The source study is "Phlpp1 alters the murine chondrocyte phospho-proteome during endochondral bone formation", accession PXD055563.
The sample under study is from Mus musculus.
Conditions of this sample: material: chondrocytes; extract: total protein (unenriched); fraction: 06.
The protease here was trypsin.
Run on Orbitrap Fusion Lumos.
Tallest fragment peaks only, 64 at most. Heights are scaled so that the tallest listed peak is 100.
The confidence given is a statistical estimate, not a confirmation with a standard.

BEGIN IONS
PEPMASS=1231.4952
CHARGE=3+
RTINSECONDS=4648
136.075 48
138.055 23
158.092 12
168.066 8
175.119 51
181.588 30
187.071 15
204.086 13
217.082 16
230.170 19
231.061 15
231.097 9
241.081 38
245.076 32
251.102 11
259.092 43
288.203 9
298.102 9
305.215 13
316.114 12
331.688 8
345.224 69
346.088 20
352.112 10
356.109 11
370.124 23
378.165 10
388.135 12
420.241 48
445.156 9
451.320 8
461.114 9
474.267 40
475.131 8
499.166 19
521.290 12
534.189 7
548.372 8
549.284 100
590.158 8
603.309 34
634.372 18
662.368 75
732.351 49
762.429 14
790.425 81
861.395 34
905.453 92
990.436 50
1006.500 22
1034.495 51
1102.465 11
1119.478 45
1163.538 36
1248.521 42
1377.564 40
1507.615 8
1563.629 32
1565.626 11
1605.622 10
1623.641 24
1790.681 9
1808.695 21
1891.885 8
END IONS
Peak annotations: 136.075 (imm(Y)) | 158.092 (y1-NH3) | 175.119 (y1) | 187.071 (internal-EG) | 217.082 (internal-DE-CO) | 231.061 (internal-DD) | 231.097 (internal-EE-CO) | 241.081 (internal-EE-H2O) | 245.076 (internal-DE) | 259.092 (internal-EE) | 288.203 (y2) | 298.102 (internal-EGE-H2O) | 305.215 (whole tag) | 316.114 (internal-EGE) | 345.224 (y3) | 346.088 (internal-DDD) | 370.124 (internal-EEE-H2O) | 378.165 (internal-DYV) | 388.135 (internal-EEE) | 420.241 (b1) | 445.156 (internal-EGEE) | 461.114 (internal-DDDD) | 474.267 (y4) | 475.131 (internal-EDDD) | 521.290 (a2) | 549.284 (b2) | 603.309 (y5) | 634.372 (a3) | 662.368 (b3) | 732.351 (y6) | 762.429 (a4) | 790.425 (b4) | 861.395 (y7) | 905.453 (b5) | 990.436 (y8) | 1006.500 (a6) | 1034.495 (b6) | 1119.478 (y9) | 1163.538 (b7) | 1248.521 (y10) | 1377.564 (y11) | 1563.629 (y13) | 1605.622 (b11-H2O) | 1623.641 (b11) | 1790.681 (y15-NH3)
What it could be:
  [+304.2071]-DEIQDEEDDDDYVDEGEEEEEEEEEGLR, high
Modified residues: a TMTpro tag on the N-terminus; Calculated mass: 3691.4625 Da; Share of listed intensity explained: 86%; Bonds covered: 20 of 27; Protein: Acidic leucine-rich nuclear phosphoprotein 32 family member E (Anp32e, P97822); Observed mass: 3691.464 Da